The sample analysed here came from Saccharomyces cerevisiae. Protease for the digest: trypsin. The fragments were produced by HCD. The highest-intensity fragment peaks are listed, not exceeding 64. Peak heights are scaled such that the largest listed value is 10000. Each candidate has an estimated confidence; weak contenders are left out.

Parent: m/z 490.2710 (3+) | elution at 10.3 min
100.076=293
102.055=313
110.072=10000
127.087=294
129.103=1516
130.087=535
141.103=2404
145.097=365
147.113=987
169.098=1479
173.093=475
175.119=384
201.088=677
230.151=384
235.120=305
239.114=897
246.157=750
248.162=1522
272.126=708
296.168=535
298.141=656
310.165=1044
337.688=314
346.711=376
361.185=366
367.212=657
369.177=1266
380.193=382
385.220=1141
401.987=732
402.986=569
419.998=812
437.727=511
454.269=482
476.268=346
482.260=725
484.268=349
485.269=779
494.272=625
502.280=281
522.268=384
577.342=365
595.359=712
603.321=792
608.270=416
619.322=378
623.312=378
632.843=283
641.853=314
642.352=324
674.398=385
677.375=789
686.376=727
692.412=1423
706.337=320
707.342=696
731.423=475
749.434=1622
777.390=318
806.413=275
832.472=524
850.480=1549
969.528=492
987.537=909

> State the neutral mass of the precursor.
1467.791 Da, obtained as 3 × (m/z − 1.00728).

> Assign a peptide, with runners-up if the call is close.
PAEALHTGPPIHTK
Confidence in the match: 0.99

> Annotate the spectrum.
102.055: imm. E, 110.072: imm. H, 129.103: y1-H2O, 130.087: y1-NH3, 141.103: a2, 147.113: y1, 169.098: b2, 173.093: internal-AE-CO, 201.088: internal-AE, 230.151: y2-H2O, 239.114: internal-HT, 248.162: y2, 272.126: internal-AEA, 298.141: b3, 310.165: b6(2+), 346.711: y6(2+), 367.212: y3-H2O, 369.177: b4, 380.193: b8-H2O(2+), 385.220: y3, 437.727: b9(2+), 454.269: a5, 482.260: b5, 484.268: parent-H2O(3+), 485.269: y9-H2O(2+), 494.272: y9(2+), 577.342: y5-H2O, 595.359: y5, 619.322: b6, 641.853: y12-H2O(2+), 642.352: y12-H2O(2+)+i, 674.398: y6-H2O, 677.375: y13-H2O(2+), 686.376: y13(2+), 692.412: y6, 731.423: y7-H2O, 749.434: y7, 777.390: b8, 832.472: y8-H2O, 850.480: y8, 969.528: y9-H2O, 987.537: y9

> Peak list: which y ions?
y1, y2, y3, y5, y6, y7, y8, y9 and y13.

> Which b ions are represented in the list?
b2, b3, b4, b5, b6, b8 and b9.